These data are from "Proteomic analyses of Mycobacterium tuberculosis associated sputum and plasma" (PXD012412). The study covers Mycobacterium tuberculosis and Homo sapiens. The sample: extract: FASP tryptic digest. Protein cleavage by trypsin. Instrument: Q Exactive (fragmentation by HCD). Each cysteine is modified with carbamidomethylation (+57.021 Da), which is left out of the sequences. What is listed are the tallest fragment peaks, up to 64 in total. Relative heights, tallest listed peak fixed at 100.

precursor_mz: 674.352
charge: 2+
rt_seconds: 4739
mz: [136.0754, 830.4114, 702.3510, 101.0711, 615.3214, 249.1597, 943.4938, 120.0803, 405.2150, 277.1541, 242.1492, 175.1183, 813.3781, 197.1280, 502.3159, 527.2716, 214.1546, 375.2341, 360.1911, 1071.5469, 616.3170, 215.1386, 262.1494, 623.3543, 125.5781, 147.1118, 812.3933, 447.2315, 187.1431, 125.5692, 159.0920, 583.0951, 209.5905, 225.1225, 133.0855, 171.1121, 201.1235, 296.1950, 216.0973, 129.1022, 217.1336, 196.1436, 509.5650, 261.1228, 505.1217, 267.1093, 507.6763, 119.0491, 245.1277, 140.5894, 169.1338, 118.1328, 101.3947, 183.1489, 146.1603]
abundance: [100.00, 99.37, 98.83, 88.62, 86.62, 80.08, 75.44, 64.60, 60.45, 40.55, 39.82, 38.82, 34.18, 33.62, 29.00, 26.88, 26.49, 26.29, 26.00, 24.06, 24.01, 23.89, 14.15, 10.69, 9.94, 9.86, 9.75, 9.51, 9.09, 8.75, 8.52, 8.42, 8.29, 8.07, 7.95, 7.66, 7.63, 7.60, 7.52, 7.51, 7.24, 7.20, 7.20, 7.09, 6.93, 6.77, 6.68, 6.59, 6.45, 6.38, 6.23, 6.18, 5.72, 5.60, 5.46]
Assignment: YLQIQSPAGQSR - 0.99
Mods: none
Formula: C58H94N18O19
Monoisotopic mass: 1346.6943 Da
Intensity explained: 69%
Backbone bonds with an ion: 8 of 11
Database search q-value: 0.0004
Organism: Homo sapiens
Identified fragments:
| m/z | ion |
|---|---|
| 136.0754 | imm Y |
| 830.4114 | y8 |
| 702.3510 | y7 |
| 101.0711 | imm Q |
| 615.3214 | y6 |
| 249.1597 | a2 |
| 943.4938 | y9 |
| 405.2150 | b3 |
| 277.1541 | b2 |
| 242.1492 | internal LQ |
| 175.1183 | y1 |
| 813.3781 | y8-NH3 |
| 527.2716 | y10-H2O²⁺ |
| 214.1546 | internal LQ-CO |
| 1071.5469 | y10 |
| 262.1494 | y2 |
| 812.3933 | y8-H2O |
| 447.2315 | y4 |
| 216.0973 | internal QS |
| 245.1277 | y2-NH3 |